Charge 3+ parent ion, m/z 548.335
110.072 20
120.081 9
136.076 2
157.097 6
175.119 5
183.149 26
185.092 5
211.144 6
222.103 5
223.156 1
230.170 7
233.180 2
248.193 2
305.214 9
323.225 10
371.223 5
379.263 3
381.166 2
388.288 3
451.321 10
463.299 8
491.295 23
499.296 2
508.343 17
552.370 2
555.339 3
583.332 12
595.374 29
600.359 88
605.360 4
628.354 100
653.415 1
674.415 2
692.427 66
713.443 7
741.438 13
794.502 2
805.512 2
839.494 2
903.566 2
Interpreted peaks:
110.072 imm H
157.097 int PS-CO
183.149 int IP-CO
185.092 int PS
211.144 int IP
305.214 whole tag
371.223 b3^2
451.321 y1
463.299 a1
491.295 b1
508.343 y2
595.374 y3
600.359 a2
628.354 b2
674.415 y4-H2O
692.427 y4
713.443 a3
741.438 b3
805.512 y5
Top hit: [TMTpro]-WHIPIPSGK[TMTpro] (99%)
Modifications: a TMTpro tag on the N-terminus and a TMTpro tag on K9
Calculated monoisotopic mass: 1641.9852 Da
Explained intensity: 84%
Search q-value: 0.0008
Protein: Transmembrane protein 87A (TMEM87A, Q8NBN3)
Residues: 42-50
Order not shown by the fragments: none

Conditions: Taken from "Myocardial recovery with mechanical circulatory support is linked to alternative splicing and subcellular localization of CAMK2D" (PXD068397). The material is from Homo sapiens. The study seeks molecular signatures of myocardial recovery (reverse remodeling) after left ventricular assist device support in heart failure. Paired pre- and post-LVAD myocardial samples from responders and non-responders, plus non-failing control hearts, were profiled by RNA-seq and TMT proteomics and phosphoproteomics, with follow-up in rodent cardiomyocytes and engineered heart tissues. The peptides come from proteins digested with trypsin. Acquired on Q Exactive HF-X. Where isotope peaks gave a fragment's charge, it was converted to its singly charged m/z.